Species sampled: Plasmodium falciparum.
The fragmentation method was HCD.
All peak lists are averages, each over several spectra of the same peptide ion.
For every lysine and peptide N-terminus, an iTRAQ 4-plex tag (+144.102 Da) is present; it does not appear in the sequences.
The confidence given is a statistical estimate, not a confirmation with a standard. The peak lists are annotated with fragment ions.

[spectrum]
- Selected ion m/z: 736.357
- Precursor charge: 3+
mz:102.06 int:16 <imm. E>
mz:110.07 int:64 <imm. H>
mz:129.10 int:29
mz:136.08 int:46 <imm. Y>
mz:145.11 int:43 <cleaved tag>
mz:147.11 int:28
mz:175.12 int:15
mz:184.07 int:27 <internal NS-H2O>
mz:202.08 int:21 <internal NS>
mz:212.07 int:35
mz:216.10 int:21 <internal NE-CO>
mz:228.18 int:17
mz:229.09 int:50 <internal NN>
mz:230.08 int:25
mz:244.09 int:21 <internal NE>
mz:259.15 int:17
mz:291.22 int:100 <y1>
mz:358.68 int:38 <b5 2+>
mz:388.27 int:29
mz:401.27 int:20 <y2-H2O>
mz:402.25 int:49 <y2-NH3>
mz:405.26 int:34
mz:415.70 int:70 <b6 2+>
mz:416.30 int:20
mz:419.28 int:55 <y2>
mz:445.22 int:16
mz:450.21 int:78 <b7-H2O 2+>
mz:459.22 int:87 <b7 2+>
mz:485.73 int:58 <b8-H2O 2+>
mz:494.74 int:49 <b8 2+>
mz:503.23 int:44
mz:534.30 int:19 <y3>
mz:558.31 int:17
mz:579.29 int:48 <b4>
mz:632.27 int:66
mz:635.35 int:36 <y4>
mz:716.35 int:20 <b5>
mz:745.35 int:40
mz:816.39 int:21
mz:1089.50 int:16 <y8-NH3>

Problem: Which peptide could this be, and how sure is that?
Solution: YVGDHNSAINNNETDQK
Reliability: 99%
Other candidates: none close

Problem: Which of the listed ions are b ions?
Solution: b4, b5, b6, b7 and b8.

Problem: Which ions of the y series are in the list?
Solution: y1, y2, y3 and y4.